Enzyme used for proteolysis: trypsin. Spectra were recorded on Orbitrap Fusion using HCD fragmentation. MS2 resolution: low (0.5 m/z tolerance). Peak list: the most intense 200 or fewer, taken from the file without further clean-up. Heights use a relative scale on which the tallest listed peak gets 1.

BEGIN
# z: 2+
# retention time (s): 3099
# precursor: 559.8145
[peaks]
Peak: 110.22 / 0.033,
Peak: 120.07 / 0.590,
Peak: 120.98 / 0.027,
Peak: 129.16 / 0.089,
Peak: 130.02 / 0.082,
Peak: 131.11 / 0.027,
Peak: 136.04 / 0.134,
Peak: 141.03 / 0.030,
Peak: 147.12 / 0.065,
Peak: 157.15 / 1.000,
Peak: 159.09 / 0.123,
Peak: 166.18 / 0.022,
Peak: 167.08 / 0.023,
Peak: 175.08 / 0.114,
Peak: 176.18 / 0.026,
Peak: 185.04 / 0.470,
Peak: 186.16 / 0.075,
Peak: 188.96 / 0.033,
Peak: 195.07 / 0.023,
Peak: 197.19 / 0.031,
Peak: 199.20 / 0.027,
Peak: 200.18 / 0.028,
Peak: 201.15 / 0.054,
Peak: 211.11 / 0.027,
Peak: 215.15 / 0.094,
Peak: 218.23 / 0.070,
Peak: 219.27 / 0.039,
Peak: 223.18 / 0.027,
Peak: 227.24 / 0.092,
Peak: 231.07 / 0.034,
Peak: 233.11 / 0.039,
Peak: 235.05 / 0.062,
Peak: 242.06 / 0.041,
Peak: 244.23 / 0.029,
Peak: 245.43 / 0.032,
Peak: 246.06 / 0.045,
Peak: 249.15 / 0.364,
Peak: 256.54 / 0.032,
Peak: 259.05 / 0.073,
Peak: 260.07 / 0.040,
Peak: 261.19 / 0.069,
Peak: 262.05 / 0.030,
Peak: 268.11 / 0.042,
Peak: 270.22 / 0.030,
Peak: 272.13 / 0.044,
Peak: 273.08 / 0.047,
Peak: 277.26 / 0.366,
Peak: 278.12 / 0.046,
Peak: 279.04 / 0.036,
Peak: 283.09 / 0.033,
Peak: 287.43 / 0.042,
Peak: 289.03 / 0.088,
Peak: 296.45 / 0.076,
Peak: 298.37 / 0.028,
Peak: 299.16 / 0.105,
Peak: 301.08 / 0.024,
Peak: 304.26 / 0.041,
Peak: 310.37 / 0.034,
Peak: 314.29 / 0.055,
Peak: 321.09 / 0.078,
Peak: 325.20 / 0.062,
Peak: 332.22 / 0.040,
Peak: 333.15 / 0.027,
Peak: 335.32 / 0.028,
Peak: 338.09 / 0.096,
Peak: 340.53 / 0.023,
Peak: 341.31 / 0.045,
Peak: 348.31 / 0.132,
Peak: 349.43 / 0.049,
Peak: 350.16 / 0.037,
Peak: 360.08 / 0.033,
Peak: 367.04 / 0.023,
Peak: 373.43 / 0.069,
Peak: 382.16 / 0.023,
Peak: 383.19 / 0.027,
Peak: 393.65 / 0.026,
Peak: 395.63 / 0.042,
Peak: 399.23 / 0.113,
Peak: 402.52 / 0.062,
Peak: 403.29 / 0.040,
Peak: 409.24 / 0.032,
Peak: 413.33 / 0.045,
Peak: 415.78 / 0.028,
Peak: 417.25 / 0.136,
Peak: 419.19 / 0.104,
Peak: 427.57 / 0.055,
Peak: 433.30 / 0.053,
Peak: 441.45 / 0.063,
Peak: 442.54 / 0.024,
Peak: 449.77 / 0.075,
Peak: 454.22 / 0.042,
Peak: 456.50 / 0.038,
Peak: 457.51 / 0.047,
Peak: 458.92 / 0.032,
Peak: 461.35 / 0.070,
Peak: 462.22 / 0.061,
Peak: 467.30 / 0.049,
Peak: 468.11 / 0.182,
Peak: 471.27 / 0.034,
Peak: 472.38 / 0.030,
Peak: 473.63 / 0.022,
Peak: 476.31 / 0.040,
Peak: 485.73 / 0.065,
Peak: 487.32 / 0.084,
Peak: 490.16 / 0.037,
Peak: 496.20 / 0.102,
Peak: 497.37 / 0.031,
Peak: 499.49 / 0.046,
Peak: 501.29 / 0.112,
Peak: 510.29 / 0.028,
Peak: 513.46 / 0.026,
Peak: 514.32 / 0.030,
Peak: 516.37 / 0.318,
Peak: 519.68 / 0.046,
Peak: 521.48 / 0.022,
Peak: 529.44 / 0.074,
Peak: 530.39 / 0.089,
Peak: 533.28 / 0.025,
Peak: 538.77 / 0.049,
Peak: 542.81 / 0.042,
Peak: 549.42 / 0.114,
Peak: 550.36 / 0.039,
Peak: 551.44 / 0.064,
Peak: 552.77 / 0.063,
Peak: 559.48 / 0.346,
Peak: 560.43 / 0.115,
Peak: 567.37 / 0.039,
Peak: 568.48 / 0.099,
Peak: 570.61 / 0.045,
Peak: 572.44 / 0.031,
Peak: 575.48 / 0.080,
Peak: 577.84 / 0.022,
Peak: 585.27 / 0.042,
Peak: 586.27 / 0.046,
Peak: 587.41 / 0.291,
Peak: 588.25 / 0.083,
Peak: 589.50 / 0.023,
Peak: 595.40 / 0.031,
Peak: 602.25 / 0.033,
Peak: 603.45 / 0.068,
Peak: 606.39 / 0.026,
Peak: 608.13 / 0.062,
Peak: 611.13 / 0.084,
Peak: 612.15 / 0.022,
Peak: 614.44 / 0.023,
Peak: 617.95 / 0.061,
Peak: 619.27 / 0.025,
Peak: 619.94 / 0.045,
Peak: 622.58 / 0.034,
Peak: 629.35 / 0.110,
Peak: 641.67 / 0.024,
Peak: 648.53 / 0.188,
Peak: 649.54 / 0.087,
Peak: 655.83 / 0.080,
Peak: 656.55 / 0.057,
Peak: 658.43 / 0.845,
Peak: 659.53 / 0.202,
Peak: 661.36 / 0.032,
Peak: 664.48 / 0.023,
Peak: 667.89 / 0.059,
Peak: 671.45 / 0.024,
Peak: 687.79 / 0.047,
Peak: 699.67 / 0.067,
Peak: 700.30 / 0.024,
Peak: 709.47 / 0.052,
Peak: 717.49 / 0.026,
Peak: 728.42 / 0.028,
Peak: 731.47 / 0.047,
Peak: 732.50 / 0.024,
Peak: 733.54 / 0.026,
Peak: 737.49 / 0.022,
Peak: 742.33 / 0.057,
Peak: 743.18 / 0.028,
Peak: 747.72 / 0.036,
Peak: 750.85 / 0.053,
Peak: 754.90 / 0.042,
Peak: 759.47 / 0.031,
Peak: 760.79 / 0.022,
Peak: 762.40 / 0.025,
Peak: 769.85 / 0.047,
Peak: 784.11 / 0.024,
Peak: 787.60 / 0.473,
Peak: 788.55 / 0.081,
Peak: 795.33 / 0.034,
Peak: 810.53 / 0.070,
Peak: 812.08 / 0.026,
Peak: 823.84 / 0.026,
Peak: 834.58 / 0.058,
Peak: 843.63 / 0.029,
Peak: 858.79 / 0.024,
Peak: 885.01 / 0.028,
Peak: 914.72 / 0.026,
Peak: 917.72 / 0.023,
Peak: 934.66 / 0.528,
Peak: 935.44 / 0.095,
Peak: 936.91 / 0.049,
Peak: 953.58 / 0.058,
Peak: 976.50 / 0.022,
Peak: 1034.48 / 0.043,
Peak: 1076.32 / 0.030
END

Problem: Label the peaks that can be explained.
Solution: 147.12 (y1 +K) | 218.23 (y2 +A) | 417.25 (y4 +QA) | 516.37 (y5 +V) | 587.41 (y6 +A) | 658.43 (y7 +A) | 787.60 (y8 +E) | 934.66 (y9 +F) | 185.04 (b2 +AI) | 332.22 (b3 +F) | 461.35 (b4 +E) | 603.45 (b6 +AA) | 129.16 (y1-H2O) | 399.23 (y4-H2O) | 514.32 (b5-H2O) | 157.15 (a2) | 304.26 (a3) | 433.30 (a4) | 120.07 (immonium F) | 588.25 (y6 isotope) | 659.53 (y7 isotope) | 788.55 (y8 isotope)

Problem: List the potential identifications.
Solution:
1. AIFEAAVQAAK: 99%

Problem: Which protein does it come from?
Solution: Pyruvate, phosphate dikinase (ppdK, A0A1P8QT29), residues 696 to 706 (not unique: other genes encoding it, 1).

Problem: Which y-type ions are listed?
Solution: y1, y2, y4, y5, y6, y7, y8 and y9.

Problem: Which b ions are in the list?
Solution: b2, b3, b4 and b6.

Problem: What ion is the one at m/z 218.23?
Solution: m/z 218.23 is y2: the last 2 residues (AK), charge 1+.